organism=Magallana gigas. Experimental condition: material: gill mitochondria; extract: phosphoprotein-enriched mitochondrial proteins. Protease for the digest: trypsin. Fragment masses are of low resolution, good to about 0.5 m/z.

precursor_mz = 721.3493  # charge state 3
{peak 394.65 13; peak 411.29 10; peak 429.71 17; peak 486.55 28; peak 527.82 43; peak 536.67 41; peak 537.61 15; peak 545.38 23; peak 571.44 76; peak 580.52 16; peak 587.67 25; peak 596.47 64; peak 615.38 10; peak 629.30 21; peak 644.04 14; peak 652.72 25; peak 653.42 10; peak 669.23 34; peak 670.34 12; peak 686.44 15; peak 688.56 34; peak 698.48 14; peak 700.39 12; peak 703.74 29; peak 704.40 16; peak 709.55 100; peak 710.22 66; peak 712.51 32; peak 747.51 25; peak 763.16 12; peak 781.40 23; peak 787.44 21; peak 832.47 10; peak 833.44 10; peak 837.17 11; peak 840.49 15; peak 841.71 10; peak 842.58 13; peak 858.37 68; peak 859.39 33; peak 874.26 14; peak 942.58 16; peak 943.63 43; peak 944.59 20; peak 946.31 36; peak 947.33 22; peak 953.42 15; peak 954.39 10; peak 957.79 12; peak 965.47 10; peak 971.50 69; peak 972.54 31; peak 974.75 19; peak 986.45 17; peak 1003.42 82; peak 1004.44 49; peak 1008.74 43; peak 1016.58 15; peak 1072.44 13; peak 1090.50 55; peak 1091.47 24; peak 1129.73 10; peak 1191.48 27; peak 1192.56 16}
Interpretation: LTEQMIAAITSGNYEEYTK
P(correct): 99%
Modified residues: none | Formula: C94H148N22O34S | Monoisotopic mass: 2161.0249 Da | Mass error: +0.5 ppm | Explained intensity: 59% | Cleavages seen: 11 of 18 | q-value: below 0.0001 | Measured neutral mass: 2161.026 Da | Stretches of unproven order: L1-T2, E3-A7, Y17-T18
Labelled peaks:
411.29	y3 +YTK
669.23	y5 +EE
832.47	y6 +Y
946.31	y7 +N
1003.42	y8 +G
1090.50	y9 +S
1191.48	y10 +T
596.47	y10^2
652.72	y11^2 +I
688.56	y12^2 +A
974.75	y17^2
787.44	b7
858.37	b8 +A
971.50	b9 +I
486.55	b9^2
536.67	b10^2 +T
580.52	b11^2 +S
747.51	b14^2 +GNY
1008.74	b18^2
527.82	b10-H2O^2
571.44	b11-H2O^2
1072.44	y9-H2O or b10
670.34	y5 iso1
859.39	b8 iso1
947.33	y7 iso1
972.54	b9 iso1
1004.44	y8 iso1
1091.47	y9 iso1
1192.56	y10 iso1